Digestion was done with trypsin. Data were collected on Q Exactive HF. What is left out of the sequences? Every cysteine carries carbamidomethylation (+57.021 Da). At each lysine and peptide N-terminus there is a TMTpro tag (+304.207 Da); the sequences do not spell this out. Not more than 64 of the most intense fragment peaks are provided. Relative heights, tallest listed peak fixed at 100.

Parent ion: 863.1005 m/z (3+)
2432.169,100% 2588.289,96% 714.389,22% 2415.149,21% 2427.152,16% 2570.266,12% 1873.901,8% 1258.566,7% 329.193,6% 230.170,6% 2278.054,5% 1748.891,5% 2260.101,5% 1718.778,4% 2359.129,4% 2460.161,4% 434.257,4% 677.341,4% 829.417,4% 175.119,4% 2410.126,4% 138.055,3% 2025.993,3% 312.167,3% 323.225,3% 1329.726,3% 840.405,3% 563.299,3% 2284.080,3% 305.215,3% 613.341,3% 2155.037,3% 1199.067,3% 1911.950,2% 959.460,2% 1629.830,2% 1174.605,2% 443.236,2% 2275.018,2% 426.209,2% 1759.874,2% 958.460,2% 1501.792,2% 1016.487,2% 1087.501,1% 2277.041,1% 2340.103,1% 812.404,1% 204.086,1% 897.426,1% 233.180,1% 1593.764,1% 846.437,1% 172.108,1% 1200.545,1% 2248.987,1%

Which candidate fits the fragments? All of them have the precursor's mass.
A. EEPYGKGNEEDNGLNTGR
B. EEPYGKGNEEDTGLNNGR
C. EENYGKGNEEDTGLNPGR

Result: C, EENYGKGNEEDTGLNPGR. Matching b and y ions: 3 for A, 3 for B and 18 for C.

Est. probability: 0.99
Assignments:
y1	175.12
cleaved tag	305.22
y3-NH3	312.17
y3	329.19
y4-NH3	426.21
b1	434.26
y4	443.24
b2	563.30
y6	613.34
b3	677.34
y7	714.39
y8	829.42
b4	840.41
b5	897.43
y9	958.46
b13++	1016.49
y10	1087.50
y12	1258.57
b6	1329.73
b9	1629.83
b11	1873.90